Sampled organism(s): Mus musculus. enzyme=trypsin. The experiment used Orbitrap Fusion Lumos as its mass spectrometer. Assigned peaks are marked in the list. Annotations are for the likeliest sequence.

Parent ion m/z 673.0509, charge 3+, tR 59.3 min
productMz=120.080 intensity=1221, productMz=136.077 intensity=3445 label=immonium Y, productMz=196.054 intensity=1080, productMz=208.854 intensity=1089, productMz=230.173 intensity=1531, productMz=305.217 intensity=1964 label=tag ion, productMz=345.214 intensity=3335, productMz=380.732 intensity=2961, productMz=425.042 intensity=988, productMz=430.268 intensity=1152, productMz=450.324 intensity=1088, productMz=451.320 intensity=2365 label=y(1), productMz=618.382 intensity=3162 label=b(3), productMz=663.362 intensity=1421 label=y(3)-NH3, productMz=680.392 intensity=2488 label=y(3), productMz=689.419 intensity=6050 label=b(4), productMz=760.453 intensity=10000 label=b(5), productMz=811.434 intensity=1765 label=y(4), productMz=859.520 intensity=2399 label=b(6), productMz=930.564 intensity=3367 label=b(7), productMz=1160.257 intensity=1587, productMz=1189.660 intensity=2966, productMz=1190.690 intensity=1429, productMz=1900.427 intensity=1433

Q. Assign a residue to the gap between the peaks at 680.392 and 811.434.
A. The observed gap, 131.042, agrees with the residue mass of methionine (M), 131.040.

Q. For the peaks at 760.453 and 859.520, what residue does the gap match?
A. Gap of 99.067 observed, consistent with residue mass 99.068 for valine (V).

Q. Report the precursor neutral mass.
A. With 1.00728 as the proton mass, (m/z − 1.00728) × 3 = 2016.131 Da.

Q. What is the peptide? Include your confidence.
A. [+304.2071]-EIAAAVAYIMDNK[+304.2071]
Confidence: high

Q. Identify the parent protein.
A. Helicase-like transcription factor (Hltf, Q6PCN7), residues 114 to 126 (not unique: other genes encoding it, 1).

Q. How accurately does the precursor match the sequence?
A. +4.8 ppm, based on a calculated m/z of 673.0476.

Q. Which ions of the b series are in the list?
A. b3, b4, b5, b6 and b7.

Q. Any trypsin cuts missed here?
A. Zero.